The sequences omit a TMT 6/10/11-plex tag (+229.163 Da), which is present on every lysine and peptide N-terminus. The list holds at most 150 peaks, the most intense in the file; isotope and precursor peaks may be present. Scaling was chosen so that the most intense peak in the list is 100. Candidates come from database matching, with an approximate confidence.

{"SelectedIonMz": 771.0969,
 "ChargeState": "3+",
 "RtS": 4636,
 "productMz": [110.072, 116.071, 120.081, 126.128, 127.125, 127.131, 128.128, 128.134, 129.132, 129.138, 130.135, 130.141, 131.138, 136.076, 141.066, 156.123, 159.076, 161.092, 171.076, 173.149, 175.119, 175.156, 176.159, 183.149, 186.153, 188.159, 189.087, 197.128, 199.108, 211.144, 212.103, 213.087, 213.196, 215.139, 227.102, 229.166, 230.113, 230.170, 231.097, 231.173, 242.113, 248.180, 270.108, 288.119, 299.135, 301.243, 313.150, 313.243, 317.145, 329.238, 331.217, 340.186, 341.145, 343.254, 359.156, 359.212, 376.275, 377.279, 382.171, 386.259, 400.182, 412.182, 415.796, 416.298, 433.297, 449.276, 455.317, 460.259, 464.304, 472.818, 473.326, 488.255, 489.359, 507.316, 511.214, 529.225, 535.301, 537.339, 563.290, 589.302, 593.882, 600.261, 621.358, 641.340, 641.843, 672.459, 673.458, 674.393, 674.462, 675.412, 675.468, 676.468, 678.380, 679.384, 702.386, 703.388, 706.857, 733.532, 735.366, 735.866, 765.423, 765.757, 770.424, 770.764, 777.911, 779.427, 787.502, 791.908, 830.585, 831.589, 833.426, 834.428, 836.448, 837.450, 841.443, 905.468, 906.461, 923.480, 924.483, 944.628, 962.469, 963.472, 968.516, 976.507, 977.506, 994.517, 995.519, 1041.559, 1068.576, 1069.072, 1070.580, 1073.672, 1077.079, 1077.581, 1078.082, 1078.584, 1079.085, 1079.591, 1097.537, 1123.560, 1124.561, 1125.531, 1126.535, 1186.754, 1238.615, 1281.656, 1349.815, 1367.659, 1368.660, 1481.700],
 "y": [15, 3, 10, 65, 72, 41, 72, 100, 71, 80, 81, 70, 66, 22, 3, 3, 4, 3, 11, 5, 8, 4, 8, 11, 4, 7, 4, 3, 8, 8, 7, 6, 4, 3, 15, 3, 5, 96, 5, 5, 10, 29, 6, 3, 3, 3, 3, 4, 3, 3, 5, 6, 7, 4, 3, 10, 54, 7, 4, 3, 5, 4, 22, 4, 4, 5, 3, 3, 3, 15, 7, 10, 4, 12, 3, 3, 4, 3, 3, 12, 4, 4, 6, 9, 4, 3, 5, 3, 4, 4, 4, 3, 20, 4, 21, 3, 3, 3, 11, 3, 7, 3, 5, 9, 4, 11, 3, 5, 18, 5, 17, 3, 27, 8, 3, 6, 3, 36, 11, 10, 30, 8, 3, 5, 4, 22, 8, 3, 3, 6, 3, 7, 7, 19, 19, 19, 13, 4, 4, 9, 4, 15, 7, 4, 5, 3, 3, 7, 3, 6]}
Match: EETLMEYLENPKK 99%
Mods: only the fixed ones | Monoisotopic mass: 2310.2750 Da | Precursor error: -2.6 ppm | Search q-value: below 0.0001
Fragment ions:
126.128	tag reporter
127.125	tag reporter
127.131	tag reporter
128.128	tag reporter
128.134	tag reporter
129.132	tag reporter
129.138	tag reporter
130.135	tag reporter
130.141	tag reporter
131.138	tag reporter
136.076	Y immonium
230.170	cleaved tag
231.173	cleaved tag iso1
331.217	a1
341.145	internal ENP
359.212	b1
376.275	y1
377.279	y1 iso1
415.796	y3^2
416.298	y3^2 iso1
460.259	a2
464.304	y4-NH3^2
472.818	y4^2
488.255	b2
537.339	y5^2
589.302	b3
593.882	y6^2
674.393	a4
675.412	y7^2
702.386	b4
703.388	b4 iso1
733.532	y2
765.423	precursor-NH3^3
765.757	precursor-NH3^3 iso1
830.585	y3
831.589	y3 iso1
833.426	b5
834.428	b5 iso1
944.628	y4
962.469	b6
963.472	b6 iso1
968.516	b12^2
1073.672	y5
1097.537	a7
1125.531	b7
1126.535	b7 iso1
1186.754	y6
1238.615	b8
1349.815	y7
1367.659	b9
1368.660	b9 iso1
1481.700	b10

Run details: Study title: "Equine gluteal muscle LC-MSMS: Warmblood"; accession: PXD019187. The sample derives from Equus caballus. Experimental condition: strain: Warmblood; material: gluteus medius muscle; mixed groups: myofibrillar myopathy and control horses in one TMT10 set; extract: RIPA buffer protein extract, tryptic peptides. The proteins were cleaved with trypsin. Tandem mass spectra were obtained on Q Exactive HF.